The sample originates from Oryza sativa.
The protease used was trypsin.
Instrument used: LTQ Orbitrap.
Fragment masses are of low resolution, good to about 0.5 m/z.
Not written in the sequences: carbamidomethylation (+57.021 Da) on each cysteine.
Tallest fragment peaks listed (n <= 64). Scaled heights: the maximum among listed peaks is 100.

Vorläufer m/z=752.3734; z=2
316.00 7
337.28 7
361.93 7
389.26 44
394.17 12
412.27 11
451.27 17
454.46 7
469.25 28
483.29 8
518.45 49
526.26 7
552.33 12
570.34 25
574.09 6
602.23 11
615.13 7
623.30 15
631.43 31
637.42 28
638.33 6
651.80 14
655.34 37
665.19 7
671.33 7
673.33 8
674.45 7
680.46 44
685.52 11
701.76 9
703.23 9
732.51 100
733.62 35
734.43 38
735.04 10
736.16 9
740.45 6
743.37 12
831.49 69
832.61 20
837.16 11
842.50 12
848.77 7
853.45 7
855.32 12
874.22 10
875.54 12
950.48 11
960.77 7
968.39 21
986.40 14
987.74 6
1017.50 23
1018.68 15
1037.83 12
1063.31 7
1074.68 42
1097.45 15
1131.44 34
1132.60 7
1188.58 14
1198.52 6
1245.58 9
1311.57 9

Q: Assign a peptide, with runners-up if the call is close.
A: GSGGGGGGGEVTLETLR
Match confidence: 99%
Alternatives: none close

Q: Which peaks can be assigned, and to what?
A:
mz,ion
316.00,b5
389.26,y3
412.27,b7-H2O
469.25,b8-H2O
518.45,y4
526.26,b9-H2O
623.30,y13²⁺
631.43,y5
651.80,y14²⁺
655.34,b10-H2O
671.33,y15-H2O²⁺
673.33,b10
680.46,y15²⁺
732.51,y6
733.62,y6 M+1
743.37,prec-H2O²⁺
831.49,y7
832.61,y7 M+1
855.32,b12-H2O
960.77,y8
968.39,b13-H2O
986.40,b13
1017.50,y9
1018.68,y9 M+1
1074.68,y10
1097.45,b14-H2O
1131.44,y11
1132.60,y11 M+1
1188.58,y12
1198.52,b15-H2O
1245.58,y13
1311.57,b16-H2O

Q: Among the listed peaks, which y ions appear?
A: y3, y4, y5, y6, y7, y8, y9, y10, y11, y12, y13, y14 and y15.

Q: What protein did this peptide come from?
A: NTP pyrophosphohydrolase MazG-like domain-containing protein (OsJ_14352, A3ASL7), residues 206 to 222; it is shared, with other genes numbering 1.